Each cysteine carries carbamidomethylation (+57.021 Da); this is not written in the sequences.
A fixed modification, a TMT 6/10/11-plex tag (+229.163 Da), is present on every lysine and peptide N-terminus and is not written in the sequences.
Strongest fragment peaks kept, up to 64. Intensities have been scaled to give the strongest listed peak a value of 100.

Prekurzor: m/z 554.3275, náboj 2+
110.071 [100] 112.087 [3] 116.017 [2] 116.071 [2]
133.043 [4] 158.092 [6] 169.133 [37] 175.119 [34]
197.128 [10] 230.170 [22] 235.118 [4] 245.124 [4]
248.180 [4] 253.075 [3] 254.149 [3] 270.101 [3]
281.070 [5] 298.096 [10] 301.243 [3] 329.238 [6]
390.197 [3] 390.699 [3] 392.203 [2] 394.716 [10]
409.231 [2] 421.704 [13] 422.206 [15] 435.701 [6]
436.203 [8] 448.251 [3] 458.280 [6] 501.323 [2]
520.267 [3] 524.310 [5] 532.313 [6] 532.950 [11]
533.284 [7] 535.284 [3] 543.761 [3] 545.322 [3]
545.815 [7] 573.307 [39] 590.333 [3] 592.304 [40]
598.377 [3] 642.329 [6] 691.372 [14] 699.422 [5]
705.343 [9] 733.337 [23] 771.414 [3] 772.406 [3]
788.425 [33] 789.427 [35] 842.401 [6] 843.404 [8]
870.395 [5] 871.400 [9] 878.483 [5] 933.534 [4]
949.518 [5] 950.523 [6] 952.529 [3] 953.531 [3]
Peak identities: none
Candidates, best first: no confident match

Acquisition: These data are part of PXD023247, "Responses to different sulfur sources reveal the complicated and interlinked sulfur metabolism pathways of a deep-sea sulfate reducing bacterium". The sample was obtained from Oceanidesulfovibrio marinus. The sample: run type: fraction series; strain: CS1; material: cells. Digestion of the proteins employed trypsin. The peptide ions were fragmented by HCD; the mass spectrometer was Q Exactive Plus.